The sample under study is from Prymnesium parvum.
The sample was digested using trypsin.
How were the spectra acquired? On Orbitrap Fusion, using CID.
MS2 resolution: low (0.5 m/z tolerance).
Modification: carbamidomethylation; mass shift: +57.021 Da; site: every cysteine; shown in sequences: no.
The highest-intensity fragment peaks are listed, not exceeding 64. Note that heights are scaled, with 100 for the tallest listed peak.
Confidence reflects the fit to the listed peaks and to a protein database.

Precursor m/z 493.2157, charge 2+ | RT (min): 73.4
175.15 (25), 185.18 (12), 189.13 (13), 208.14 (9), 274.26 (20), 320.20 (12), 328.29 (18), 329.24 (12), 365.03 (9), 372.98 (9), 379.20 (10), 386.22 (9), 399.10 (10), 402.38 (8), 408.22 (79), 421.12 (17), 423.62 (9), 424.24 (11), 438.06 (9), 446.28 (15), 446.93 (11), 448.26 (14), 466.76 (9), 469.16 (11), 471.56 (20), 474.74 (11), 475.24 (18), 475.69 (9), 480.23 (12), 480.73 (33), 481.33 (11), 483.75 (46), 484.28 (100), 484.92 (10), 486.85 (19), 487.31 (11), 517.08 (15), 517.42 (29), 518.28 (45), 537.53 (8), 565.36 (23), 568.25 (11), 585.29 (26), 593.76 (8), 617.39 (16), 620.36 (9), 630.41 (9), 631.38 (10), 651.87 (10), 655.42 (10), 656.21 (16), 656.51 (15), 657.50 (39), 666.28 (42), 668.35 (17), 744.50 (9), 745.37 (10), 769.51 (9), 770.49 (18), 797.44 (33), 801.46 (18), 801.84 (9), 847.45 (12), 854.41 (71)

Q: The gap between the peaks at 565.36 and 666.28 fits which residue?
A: The two peaks differ by 100.92; this matches threonine (T), residue mass 101.05.

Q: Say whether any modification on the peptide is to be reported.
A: No, none to report.

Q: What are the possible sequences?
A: MGMTWMTK 0.99

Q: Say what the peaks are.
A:
b2 189.13
b3 320.20
y3 379.20
b4 421.12
parent-H2O++ 484.28
y4 565.36
y5 666.28
y6 797.44
y7 854.41

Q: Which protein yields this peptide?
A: inositol-3-phosphate synthase (AB1Y20_023734, A0AB34JEP3), residues 315 to 322.

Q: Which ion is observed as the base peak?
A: The peak at m/z 484.28 is assigned to parent-H2O++, which represents the whole peptide after loss of water.

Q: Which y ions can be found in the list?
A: y3, y4, y5, y6 and y7.